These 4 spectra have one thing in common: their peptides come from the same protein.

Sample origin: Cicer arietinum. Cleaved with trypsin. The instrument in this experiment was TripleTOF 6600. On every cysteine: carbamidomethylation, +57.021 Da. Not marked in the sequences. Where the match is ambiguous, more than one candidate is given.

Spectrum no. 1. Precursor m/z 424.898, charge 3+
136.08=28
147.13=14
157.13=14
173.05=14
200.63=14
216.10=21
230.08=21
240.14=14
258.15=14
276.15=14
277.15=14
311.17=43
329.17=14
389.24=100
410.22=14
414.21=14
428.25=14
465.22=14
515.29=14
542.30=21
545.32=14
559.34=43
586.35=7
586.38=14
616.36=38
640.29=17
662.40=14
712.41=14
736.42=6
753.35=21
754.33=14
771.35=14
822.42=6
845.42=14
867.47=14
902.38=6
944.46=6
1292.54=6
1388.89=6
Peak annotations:
276.15,y2 +EK
389.24,y3 +I
559.34,y5 +GI
616.36,y6 +G
845.42,y8 +ND
216.10,b2 +QS
428.25,b4 +LV
542.30,b5 +N
771.35,b8 +DGG
258.15,y2-18
414.21,y8-18^2
311.17,b3-18
640.29,b6-17
753.35,b8-18
754.33,b8-17
173.05,internal-DG
230.08,internal-ND
Proposed sequence: QSLVNDGGIIEK (firm)

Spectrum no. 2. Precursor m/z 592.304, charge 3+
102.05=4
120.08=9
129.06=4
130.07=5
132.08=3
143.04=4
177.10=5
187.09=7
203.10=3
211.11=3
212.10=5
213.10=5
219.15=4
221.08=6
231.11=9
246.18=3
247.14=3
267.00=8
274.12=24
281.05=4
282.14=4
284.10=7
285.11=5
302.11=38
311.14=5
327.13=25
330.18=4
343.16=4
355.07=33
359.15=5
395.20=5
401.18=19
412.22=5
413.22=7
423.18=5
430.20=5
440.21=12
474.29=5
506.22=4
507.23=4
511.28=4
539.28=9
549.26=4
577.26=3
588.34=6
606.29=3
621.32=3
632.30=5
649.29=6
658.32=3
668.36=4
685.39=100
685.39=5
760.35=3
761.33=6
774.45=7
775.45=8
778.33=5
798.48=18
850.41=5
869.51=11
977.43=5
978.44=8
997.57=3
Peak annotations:
246.18,y2 +VK
474.29,y4 +DL
588.34,y5 +N
685.39,y6 +P
798.48,y7 +L
869.51,y8 +A
997.57,y9 +Q
302.11,b2 +DW
401.18,b3 +V
649.29,b5 +FT
778.33,b6 +E
977.43,b8 +QA
668.36,y6-17
284.10,b2-18
274.12,a2
212.10,internal-PN
327.13,internal-PND
359.15,internal-TEQ
440.21,internal-LPND
506.22,internal-FTEQ
539.28,internal-PNDLV
102.05,immonium E
120.08,immonium F
Proposed sequence: DWVFTEQALPNDLVK (firm)

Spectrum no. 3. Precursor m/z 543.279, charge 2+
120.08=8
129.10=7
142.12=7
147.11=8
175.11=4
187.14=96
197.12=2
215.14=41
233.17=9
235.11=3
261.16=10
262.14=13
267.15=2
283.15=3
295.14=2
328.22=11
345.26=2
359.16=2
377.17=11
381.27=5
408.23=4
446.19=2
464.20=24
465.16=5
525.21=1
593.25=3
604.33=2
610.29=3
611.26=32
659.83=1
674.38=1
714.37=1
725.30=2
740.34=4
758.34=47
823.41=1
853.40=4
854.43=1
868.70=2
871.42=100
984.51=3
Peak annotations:
147.11,y1 +K
262.14,y2 +D
377.17,y3 +D
464.20,y4 +S
611.26,y5 +F
758.34,y6 +F
871.42,y7 +L
984.51,y8 +I
215.14,b2 +TI
328.22,b3 +L
129.10,y1-18
359.16,y3-18
446.19,y4-18
593.25,y5-18
740.34,y6-18
853.40,y7-18
187.14,a2
261.16,internal-LF
267.15,internal-FF-28
295.14,internal-FF
408.23,internal-LFF
465.16,internal-FSDD
120.08,immonium F
Proposed sequence: TILFFSDDK (firm)

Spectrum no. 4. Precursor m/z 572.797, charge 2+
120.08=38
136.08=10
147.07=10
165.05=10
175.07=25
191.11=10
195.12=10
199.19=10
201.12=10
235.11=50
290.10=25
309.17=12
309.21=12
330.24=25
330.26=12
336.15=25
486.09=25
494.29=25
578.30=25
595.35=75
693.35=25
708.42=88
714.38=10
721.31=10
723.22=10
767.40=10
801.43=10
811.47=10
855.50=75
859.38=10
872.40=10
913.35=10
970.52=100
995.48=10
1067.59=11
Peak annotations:
494.29,y4
595.35,y5 +T
708.42,y6 +L
855.50,y7 +F
970.52,y8 +D
175.07,b2 +SS
290.10,b3 +D
235.11,internal-YA
336.15,internal-TYA
120.08,immonium F
Proposed sequence: SSDFLTYALK (firm)

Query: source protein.
Lipoxygenase (LOC101491283, A0A1S2XBN2).

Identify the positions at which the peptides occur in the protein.
SSDFLTYALK (272-281), TILFFSDDK (456-464), QSLVNDGGIIEK (567-578), DWVFTEQALPNDLVK (596-610).

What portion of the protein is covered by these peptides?
Covered: 46 of 861 residues = 5%.